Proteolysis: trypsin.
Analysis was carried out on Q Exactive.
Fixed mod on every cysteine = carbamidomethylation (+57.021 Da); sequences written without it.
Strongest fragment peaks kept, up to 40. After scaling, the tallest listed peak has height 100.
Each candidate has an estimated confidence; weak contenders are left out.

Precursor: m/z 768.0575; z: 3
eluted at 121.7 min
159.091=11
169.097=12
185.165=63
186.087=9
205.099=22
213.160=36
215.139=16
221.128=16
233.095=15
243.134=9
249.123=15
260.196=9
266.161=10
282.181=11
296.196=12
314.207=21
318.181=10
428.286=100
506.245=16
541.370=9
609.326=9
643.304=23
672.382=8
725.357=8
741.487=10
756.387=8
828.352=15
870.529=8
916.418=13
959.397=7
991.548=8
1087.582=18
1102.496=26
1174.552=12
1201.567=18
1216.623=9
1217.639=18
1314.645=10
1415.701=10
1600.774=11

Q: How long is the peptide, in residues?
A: It has 20 residues.

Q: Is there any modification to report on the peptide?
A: None.

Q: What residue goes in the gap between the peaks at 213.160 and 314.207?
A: The peaks are 101.047 apart, matching threonine (T) with residue mass 101.048.

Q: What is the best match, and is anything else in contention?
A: VLTMTGVGQTLVWCIHKETE
Estimated confidence: very high

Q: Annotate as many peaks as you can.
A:
506.245: y4
643.304: y5
756.387: y6
916.418: y7
1102.496: y8
1201.567: y9
1314.645: y10
1415.701: y11
1600.774: y13
213.160: b2
314.207: b3
296.196: b3-H2O
185.165: a2
186.087: GQ internal
205.099: TM-CO internal
215.139: LT internal
233.095: TM internal
266.161: HK internal
159.091: immonium W

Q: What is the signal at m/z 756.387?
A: m/z 756.387, ion y6, the last 6 residues (IHKETE), charge 1+.

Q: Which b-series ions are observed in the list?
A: b2 and b3.

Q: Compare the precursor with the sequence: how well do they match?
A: Computed m/z 768.0572, giving +0.4 ppm error.